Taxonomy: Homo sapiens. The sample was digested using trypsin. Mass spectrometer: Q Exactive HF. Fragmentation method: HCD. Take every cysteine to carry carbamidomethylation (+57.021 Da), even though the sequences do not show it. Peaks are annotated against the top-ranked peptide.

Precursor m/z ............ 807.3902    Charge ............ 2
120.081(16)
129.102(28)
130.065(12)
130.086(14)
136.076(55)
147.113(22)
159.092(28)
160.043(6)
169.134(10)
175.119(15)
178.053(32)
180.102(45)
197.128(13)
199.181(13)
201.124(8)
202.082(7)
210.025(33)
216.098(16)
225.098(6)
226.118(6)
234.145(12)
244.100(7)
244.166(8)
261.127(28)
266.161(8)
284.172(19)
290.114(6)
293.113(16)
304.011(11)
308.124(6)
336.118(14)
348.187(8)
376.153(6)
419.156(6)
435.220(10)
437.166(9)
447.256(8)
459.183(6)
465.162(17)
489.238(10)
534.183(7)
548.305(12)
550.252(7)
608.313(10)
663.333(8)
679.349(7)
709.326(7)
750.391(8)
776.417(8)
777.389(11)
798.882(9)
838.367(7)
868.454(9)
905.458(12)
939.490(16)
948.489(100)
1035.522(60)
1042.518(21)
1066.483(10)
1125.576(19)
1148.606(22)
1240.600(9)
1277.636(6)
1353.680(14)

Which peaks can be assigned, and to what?
147.113 y1 +K; 234.145 y2 +S; 348.187 y3 +N; 435.220 y4 +S; 548.305 y5 +L; 663.333 y6 +D; 776.417 y7 +L; 905.458 y8 +E; 1042.518 y9 +H; 216.098 b2 +TN; 459.183 b4 +EN; 709.326 b6 +LH; 838.367 b7 +E; 1066.483 b9 +LD; 129.102 y1-H2O; 130.086 y1-NH3; 798.882 precursor-NH3²⁺

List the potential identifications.
TNENLHELDLSNSK
Chance of being right: 0.99

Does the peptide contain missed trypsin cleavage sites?
None present.